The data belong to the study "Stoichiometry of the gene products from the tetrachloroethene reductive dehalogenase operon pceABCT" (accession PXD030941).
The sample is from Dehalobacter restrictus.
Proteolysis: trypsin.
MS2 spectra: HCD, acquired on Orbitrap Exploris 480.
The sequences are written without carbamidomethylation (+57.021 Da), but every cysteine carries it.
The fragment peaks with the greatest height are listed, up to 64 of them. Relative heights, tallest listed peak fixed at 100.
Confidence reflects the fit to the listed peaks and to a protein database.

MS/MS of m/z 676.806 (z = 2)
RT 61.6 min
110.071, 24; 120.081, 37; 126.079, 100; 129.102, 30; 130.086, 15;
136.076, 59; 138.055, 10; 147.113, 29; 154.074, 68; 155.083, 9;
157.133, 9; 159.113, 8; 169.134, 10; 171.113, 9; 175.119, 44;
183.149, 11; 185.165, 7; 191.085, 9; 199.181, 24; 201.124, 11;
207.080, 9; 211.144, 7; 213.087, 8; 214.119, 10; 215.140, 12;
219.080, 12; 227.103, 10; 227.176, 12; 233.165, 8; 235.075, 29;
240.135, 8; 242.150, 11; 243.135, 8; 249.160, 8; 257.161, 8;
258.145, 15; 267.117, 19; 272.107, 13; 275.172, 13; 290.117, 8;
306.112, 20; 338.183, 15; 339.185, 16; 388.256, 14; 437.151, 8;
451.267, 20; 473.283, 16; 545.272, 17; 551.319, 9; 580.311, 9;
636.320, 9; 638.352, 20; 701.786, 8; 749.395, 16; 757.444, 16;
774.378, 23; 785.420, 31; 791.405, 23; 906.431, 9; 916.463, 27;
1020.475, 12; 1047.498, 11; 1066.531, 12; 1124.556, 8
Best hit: MSAM[Oxidation]MFSYLQK - uncertain or M[Oxidation]SAMMFSYLQK - uncertain
Positional isomers that this scan does not fully resolve.
Source protein: Phosphoribosylaminoimidazole-succinocarboxamide synthase (purC, A0A857DIU4); Protein positions: 53-63; Species: Dehalobacter restrictus
Identified fragments (best match): 120.081 [immonium F], 129.102 [y1-H2O], 130.086 [y1-NH3], 136.076 [immonium Y], 147.113 [y1], 191.085 [a2], 219.080 [b2], 257.161 [y2-H2O], 258.145 [y2-NH3], 272.107 [b3-H2O], 275.172 [y2], 290.117 [b3], 306.112 [internal SAM[Oxidation]], 388.256 [y3], 437.151 [b4], 551.319 [y4], 638.352 [y5], 785.420 [y6], 916.463 [y7]